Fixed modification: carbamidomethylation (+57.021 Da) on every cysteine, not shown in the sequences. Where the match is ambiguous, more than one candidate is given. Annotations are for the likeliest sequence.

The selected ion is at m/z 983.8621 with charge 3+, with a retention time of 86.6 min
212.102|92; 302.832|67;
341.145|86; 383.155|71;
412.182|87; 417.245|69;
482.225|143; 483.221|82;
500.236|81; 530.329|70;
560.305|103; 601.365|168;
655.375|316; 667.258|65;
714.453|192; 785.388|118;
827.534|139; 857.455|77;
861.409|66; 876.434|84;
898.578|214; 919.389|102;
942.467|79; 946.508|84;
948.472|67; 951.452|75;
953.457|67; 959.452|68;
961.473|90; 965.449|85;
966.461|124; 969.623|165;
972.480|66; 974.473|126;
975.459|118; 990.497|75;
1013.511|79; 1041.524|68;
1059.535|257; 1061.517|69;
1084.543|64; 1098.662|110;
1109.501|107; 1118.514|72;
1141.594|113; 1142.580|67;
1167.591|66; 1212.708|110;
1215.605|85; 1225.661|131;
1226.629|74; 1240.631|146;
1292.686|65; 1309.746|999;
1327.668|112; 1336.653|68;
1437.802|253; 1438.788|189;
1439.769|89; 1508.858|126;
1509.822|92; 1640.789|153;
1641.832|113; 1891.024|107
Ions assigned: {"PN internal": 212.102, "PNE internal": 341.145, "b4-H2O": 383.155, "APNE internal": 412.182, "y3": 417.245, "b5-H2O": 482.225, "PNEAA internal": 483.221, "b5": 500.236, "y4": 530.329, "y5": 601.365, "y12^2": 655.375, "y6": 714.453, "b17^2": 785.388, "y7": 827.534, "y8": 898.578, "b10-H2O": 942.467, "y9": 969.623, "b11-H2O": 1041.524, "b11": 1059.535, "y10": 1098.662, "y11": 1212.708, "y25^2": 1225.661, "y12": 1309.746, "y14": 1437.802, "y15": 1508.858, "b18": 1640.789, "y19": 1891.024}
Interpretation: SDPTVGSSTKVPEGVAGAPNEAALLALIER
Estimated confidence: 90%
Other candidates: none
Modified residues: none | Elemental formula: C127H213N35O45 | Mass error: +6.4 ppm | Intensity explained: 58% | Bond coverage: 15 of 29 | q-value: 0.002 | Protein: RNA-binding protein 47 (Rbm47, Q91WT8) | Precursor neutral mass: 2948.564 Da

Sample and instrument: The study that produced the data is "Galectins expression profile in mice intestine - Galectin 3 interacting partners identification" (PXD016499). The sample was obtained from Mus musculus. Conditions of this sample: strain: C57BL/6; material: jejunum enterocytes. The enzyme used for digestion was trypsin. These are HCD spectra.